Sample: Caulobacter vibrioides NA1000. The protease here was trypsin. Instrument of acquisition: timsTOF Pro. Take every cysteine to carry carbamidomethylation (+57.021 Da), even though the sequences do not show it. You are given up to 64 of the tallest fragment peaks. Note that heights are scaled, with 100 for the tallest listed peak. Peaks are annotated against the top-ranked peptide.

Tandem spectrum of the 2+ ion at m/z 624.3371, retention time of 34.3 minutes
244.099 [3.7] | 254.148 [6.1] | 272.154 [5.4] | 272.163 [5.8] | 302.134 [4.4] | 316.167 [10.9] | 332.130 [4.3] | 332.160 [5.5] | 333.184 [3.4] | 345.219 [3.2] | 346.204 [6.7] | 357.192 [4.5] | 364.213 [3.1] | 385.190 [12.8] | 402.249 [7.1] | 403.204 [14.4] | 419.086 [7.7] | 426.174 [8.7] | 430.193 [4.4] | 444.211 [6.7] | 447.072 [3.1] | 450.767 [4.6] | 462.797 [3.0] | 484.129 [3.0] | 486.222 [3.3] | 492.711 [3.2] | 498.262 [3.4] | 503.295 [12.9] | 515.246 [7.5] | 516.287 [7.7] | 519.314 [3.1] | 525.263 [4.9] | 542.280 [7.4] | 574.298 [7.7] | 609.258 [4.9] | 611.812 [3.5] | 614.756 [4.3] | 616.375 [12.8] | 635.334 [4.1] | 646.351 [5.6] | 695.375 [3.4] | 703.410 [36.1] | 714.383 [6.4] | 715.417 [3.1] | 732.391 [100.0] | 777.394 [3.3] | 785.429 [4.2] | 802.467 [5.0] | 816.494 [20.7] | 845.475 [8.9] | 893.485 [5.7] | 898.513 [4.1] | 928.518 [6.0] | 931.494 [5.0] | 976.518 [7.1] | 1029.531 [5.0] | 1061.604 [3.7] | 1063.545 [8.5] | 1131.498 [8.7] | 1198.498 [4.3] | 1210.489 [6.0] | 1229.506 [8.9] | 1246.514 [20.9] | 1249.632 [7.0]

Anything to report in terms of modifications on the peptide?
No modifications to list.

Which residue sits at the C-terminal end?
K, lysine.

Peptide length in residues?
13 residues in total.

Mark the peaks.
346.204 = y4, 635.334 = y7, 732.391 = y8, 845.475 = y9, 976.518 = y10, 1063.545 = y11, 272.163 = b3, 403.204 = b4, 516.287 = b5, 714.383 = b7, 254.148 = b3-H2O, 385.190 = b4-H2O, 444.211 = PTSTG internal, 515.246 = PTSTGA internal

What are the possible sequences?
1. ALSMIPTSTGAAK 0.99

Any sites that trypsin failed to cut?
None were missed.

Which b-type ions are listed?
b3, b4, b5 and b7.